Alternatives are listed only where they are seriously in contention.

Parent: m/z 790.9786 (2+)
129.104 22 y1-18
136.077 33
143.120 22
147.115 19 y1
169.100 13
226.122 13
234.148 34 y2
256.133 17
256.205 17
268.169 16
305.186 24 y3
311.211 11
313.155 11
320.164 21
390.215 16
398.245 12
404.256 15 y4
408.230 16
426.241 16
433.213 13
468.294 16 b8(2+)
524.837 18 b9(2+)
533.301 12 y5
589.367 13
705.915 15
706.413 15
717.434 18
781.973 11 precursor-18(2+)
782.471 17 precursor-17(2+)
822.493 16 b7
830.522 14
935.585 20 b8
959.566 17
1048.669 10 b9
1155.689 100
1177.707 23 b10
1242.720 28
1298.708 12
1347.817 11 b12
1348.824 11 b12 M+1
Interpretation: RELNLPVLLEVASK [fairly confident, 90%]
Chemical formula: C71H125N19O21 | Monoisotopic mass: 1579.9297 Da | Bond coverage: 7 of 13 | Protein: SDR family oxidoreductase (RAK27_05815, A0AAW9K353) | Location: 234-247 | Neutral mass: 1579.943 Da | Order not fixed by the main ion series: R1-V7
Further peaks fit a co-eluting peptide: LGPASPVEITLLSQR, charge 2, m/z 790.96; its peaks: b3 268.169, y3 390.215, b5 426.241, y6 717.434, y7 830.522, y8 959.566, y10 1155.689, y11 1242.720

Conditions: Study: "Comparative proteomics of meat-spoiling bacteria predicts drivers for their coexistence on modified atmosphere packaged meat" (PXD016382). The peptides result from digestion with trypsin. Recorded with HCD fragmentation (instrument: Q Exactive HF-X).